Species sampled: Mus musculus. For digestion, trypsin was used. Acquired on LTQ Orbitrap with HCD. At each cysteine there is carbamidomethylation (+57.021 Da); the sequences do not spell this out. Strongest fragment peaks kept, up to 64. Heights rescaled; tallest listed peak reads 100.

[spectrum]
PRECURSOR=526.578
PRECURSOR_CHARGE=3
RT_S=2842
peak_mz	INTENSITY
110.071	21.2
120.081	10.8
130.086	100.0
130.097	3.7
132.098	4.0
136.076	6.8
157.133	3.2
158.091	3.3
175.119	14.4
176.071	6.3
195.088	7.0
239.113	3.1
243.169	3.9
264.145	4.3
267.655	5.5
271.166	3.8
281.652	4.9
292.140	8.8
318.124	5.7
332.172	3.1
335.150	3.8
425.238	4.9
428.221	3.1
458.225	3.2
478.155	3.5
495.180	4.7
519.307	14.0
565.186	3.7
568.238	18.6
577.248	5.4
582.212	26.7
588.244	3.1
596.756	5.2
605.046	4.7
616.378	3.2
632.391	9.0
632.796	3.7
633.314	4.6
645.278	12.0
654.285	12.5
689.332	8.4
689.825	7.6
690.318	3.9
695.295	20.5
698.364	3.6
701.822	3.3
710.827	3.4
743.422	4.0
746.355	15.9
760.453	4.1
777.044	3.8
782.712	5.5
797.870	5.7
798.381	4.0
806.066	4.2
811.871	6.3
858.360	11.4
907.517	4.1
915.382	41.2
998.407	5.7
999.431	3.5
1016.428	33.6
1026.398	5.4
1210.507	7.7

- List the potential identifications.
  [Dimethyl]-ELPGHTGYLSCCR
ID confidence: very likely, 90%

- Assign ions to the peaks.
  {"130.086": "a1", "915.382": "y7", "1016.428": "y8", "582.212": "y4", "110.071": "immonium H", "695.295": "y5", "568.238": "y9-H2O^2", "175.119": "y1", "654.285": "y11^2", "645.278": "y11-H2O^2", "858.360": "y6", "292.140": "PGH internal", "1210.507": "y10", "195.088": "GH internal", "136.076": "immonium Y", "318.124": "y2-NH3", "577.248": "y9^2", "596.756": "y10-H2O^2", "425.238": "b4", "281.652": "b5^2", "495.180": "y3", "243.169": "a2", "335.150": "y2", "271.166": "b2", "565.186": "y4-NH3", "478.155": "y3-NH3", "710.827": "y12^2", "701.822": "y12-H2O^2", "158.091": "y1-NH3", "239.113": "HT internal"}